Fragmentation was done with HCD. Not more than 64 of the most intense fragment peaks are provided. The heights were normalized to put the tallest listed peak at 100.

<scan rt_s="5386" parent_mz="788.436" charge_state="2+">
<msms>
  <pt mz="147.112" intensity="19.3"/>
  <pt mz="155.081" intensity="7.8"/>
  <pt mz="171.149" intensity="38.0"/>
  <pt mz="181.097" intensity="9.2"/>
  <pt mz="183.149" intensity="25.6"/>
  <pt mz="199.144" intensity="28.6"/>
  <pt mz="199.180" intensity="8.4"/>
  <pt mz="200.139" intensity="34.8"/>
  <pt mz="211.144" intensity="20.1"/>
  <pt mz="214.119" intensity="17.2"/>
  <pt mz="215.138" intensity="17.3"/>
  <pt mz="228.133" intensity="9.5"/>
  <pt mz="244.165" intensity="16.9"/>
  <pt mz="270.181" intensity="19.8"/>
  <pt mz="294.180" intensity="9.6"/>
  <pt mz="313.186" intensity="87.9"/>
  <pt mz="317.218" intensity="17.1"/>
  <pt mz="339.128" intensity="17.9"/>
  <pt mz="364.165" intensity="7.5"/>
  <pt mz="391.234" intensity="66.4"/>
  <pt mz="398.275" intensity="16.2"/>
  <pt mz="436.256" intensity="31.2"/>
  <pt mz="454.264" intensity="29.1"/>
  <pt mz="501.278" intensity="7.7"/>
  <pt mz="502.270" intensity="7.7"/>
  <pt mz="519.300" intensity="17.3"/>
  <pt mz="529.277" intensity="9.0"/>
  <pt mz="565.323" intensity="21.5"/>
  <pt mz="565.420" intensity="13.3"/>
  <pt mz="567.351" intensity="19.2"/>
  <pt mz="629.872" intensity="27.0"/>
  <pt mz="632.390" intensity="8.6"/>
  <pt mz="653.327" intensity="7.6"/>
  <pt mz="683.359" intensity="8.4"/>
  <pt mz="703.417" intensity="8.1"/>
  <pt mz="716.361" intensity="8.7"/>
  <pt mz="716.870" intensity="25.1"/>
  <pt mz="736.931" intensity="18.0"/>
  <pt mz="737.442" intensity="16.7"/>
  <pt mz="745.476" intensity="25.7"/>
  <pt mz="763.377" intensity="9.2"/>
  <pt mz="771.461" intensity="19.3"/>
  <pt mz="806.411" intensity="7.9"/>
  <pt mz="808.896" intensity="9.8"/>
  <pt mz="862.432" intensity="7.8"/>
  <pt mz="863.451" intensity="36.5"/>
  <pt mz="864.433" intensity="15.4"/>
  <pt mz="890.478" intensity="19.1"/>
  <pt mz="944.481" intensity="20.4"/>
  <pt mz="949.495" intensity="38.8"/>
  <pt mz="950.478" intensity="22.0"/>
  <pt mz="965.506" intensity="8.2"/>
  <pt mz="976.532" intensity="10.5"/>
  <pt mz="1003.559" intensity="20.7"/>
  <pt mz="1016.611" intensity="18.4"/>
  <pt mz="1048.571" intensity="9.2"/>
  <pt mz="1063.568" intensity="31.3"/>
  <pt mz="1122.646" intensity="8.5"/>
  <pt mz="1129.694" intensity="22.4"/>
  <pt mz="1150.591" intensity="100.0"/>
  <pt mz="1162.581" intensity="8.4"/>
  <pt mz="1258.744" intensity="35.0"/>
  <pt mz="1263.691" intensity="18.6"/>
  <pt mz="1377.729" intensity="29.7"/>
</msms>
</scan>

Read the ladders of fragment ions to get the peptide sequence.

The 2+ precursor at m/z 788.436 corresponds to a neutral mass of 1574.857 Da.

y ladder from the C-terminus, baseline water + proton = 19.018:
y1 147.112: +128.094 = K
y2 294.180: +147.068 = F
y3 391.234: +97.054 = P
y4 519.300: +128.066 = Q
y6 703.417: +184.117 = possibly A + L/I (order not shown)
y7 863.451: +160.034 = C(+57.02)
y8 976.532: +113.081 = L/I
y9 1063.568: +87.036 = S
y10 1150.591: +87.023 = S
y11 1263.691: +113.100 = L/I
y12 1377.729: +114.038 = N
Spacing between the final y ion and MH+: 198.14 = maybe V + V

We read the b series from the N-terminus, starting from a proton (1.007):
b2 199.144: +198.137 = maybe V + V
b3 313.186: +114.042 = N
b ion 944.481: +631.295 = an unresolved gap

Joining the ladders at b 944.481 and y 703.417: 71.03 = A
Joining the ladders at b 944.481 and y 519.300: 113.09 = L/I

These steps get as far as (198.137 Da)NLSSLC[Carbamidomethyl]ALQPFK, leaving the gaps open. L = Leu or Ile.

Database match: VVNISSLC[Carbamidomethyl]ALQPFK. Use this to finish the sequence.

VV weighs 198.137, for the gap of 198.137.
Whole peptide: calculated 1574.849 Da, measured 1574.857.

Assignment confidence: 90%
Annotation: y1 (147.112); y2 (294.180); y3 (391.234); y4 (519.300); y6 (703.417); y7 (863.451); y8 (976.532); y9 (1063.568); y10 (1150.591); y11 (1263.691); y12 (1377.729); b2 (199.144); b3 (313.186); b9 (944.481); y4-NH3 (502.270); a2 (171.149)